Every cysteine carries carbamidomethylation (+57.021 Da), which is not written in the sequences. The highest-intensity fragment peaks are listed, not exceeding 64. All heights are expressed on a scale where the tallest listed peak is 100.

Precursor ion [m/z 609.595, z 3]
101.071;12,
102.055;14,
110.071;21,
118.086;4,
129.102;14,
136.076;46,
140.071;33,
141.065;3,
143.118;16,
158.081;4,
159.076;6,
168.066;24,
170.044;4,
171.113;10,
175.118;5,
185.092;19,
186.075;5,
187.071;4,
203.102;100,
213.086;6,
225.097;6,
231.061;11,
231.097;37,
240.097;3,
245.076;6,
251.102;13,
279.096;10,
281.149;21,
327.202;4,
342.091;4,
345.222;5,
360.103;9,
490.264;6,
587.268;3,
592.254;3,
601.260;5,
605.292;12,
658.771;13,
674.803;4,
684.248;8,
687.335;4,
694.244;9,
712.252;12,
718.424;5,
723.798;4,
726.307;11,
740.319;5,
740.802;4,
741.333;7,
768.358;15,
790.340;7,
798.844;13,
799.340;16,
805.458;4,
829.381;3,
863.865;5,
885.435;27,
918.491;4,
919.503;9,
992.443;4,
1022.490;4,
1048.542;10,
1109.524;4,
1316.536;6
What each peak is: 101.071: imm Q, 102.055: imm E, 110.071: imm H, 118.086: y1, 136.076: imm Y, 203.102: a2, 213.086: b2-H2O, 225.097: SH internal, 231.061: DD internal, 231.097: b2, 245.076: ED internal, 251.102: YD-CO internal, 279.096: YD internal, 281.149: y2, 327.202: PTK internal, 342.091: EDD-H2O internal, 360.103: EDD internal, 490.264: PTKY internal, 605.292: PTKYD internal, 687.335: y5, 741.333: y12++, 768.358: PTKYDY internal, 798.844: y13++, 799.340: y13++ M+1, 885.435: y7, 1022.490: y8, 1109.524: y9
Potential peptides:
  TEDDEQSHPTKYDYV - very strong
PTMs: none
Matched intensity: 60%
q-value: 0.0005
Protein match: Claudin-18 (Cldn18, P56857)
Location: 250-264
Protein's organism: Mus musculus
Neutral mass: 1825.763 Da
Order not fixed by the main ion series: T1-E2, D4-Q6, P9-T10, K11-D13

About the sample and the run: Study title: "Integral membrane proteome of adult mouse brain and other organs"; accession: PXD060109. The sample material stems from Mus musculus. Sample details: genotype: wild type; material: lung; extract: integral membrane fraction (carbonate-extracted); time: adult. Peptides were generated by digestion with trypsin.